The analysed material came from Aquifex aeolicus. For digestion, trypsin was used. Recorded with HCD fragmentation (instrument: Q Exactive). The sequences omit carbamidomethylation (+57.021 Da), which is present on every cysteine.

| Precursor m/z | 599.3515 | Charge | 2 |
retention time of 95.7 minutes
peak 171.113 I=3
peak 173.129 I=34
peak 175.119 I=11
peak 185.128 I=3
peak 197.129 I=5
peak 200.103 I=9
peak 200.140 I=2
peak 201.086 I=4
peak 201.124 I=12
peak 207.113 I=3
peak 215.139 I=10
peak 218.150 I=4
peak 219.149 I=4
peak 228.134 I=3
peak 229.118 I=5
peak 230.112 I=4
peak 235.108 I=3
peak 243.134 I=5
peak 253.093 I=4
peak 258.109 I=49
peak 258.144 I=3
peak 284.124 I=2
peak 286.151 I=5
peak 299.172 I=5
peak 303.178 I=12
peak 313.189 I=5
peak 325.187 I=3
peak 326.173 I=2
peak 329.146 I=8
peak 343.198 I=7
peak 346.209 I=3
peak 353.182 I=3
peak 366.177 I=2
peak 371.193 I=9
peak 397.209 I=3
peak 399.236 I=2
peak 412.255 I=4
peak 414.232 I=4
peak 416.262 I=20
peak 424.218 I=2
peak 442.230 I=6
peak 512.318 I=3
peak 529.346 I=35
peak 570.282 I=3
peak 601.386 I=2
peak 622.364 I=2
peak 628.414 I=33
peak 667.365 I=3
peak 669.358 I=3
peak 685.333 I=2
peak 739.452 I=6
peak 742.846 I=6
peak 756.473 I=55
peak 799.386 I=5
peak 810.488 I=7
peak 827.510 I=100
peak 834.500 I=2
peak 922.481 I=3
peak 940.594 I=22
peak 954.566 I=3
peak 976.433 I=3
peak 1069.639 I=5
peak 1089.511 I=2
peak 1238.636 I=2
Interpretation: GAEIAQVLIQR - 99%
Modified residues: none
Elemental formula: C52H92N16O16
Protein match: Flagellin (flaA, O67803)
Location: 427-437
Order not shown by the fragments: G1-A2
Fragment assignments: y1 = 175.119, int(IA) = 185.128, int(AQ) = 200.103, int(QV-28) = 200.140, int(AE) = 201.086, int(EI-28) = 215.139, int(QV) = 228.134, a3 = 230.112, int(EI) = 243.134, b3 = 258.109, y2-17 = 286.151, int(AQV) = 299.172, y2 = 303.178, int(IAQ) = 313.189, a4 = 343.198, b4-18 = 353.182, b4 = 371.193, y3-17 = 399.236, int(IAQV) = 412.255, a5 = 414.232, y3 = 416.262, b5-18 = 424.218, b5 = 442.230, y4-17 = 512.318, y4 = 529.346, y5 = 628.414, b7 = 669.358, y6-17 = 739.452, y6 = 756.473, y7-17 = 810.488, y7 = 827.510, y8 = 940.594, y9 = 1069.639